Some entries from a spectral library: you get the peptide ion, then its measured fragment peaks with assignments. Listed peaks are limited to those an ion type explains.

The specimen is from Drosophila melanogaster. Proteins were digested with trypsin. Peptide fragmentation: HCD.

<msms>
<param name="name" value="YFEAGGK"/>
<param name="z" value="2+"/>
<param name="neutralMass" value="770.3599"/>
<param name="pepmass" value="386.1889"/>
<mz>102.056 120.082 129.103 130.087 136.076 147.114 186.125 204.135 249.125 261.157 277.120 283.145 311.140 332.194 443.227 461.238 590.295 608.307</mz>
<height>1 25 15 4 100 7 4 8 2 19 4 36 4 26 19 30 1 35</height>
<annotation>"imm E" "imm F" "y(1)-H2O" "y(1)-NH3" "imm Y" "y(1)" "y(2)-H2O" "y(2)" "int FE-CO" "y(3)" "int FE" "a(2)" "b(2)" "y(4)" "y(5)-H2O" "y(5)" "y(6)-H2O" "y(6)"</annotation>
</msms>
Assignment confidence: almost certain

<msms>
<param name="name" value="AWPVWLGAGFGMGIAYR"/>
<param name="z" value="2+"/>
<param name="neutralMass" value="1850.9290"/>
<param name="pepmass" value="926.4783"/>
<mz>120.082 136.077 159.092 169.134 175.120 197.130 230.130 258.125 272.176 299.173 300.172 355.177 357.194 383.210 409.223 454.248 496.294 579.330 640.328 699.859 710.367 753.409 767.389 914.466 971.480 1042.517 1099.541 1212.625 1398.705 1497.773 1498.781 1594.822</mz>
<height>8 6 21 38 8 32 11 32 8 3 4 16 3 38 9 13 13 5 4 3 5 5 14 6 30 17 100 43 36 6 6 10</height>
<annotation>"imm F" "imm Y" "imm W" "int PV-CO" "y(1)" "int PV" "a(2)" "b(2)" "int WL-CO" "int LGAG" "int WL" "b(3)" "int WLG" "int WPV" "y(3)" "b(4)" "int PVWL" "y(5)" "b(5)" "y(13)²⁺" "y(6)" "b(6)" "y(7)" "y(8)" "y(9)" "y(10)" "y(11)" "y(12)" "y(13)" "y(14)" "y(14)+i" "y(15)"</annotation>
</msms>
Assignment confidence: almost certain

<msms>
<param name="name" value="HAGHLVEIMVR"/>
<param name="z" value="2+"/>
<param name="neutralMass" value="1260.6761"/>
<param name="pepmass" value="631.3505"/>
<mz>104.055 110.073 112.089 157.110 158.094 175.120 181.109 209.104 248.116 266.126 308.173 375.191 403.187 405.226 516.264 518.314 562.811 615.339 622.342 622.835 647.348 746.413 859.492</mz>
<height>8 70 7 6 14 100 53 99 29 26 9 14 14 7 8 19 10 7 13 7 21 52 53</height>
<annotation>"imm M" "imm H" "imm R-NH3" "y(1)-H2O" "y(1)-NH3" "y(1)" "a(2)" "b(2)" "b(3)-H2O" "b(3)" "b(6)²⁺" "a(4)" "b(4)" "y(3)" "b(5)" "y(4)" "y(10)²⁺" "b(6)" "prec-H2O²⁺" "prec-NH3²⁺" "y(5)" "y(6)" "y(7)"</annotation>
</msms>
Assignment confidence: almost certain

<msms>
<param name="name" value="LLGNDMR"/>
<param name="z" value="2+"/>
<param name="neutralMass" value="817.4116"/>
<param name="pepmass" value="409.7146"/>
<mz>104.054 112.087 143.119 158.093 171.113 175.120 199.181 227.176 287.100 289.135 306.161 404.161 421.188 535.230 575.227 592.253 688.313 705.338</mz>
<height>5 1 3 3 2 12 64 9 6 4 61 2 2 4 7 100 2 33</height>
<annotation>"imm M" "imm R-NH3" "int LG-CO" "y(1)-NH3" "int LG" "y(1)" "a(2)" "b(2)" "int GND" "y(2)-NH3" "y(2)" "y(3)-NH3" "y(3)" "y(4)" "y(5)-NH3" "y(5)" "y(6)-NH3" "y(6)"</annotation>
</msms>
Assignment confidence: almost certain

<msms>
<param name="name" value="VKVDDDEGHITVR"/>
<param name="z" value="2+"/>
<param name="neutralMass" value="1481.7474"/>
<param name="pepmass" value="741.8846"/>
<mz>175.120 228.172 309.230 327.240 375.236 442.265 488.323 682.401 811.445 926.477 1041.499 1156.531 1255.595</mz>
<height>41 61 9 28 29 9 17 40 33 36 34 82 100</height>
<annotation>"y(1)" "b(2)" "b(3)-H2O" "b(3)" "y(3)" "b(4)" "y(4)" "y(6)" "y(7)" "y(8)" "y(9)" "y(10)" "y(11)"</annotation>
</msms>
Assignment confidence: almost certain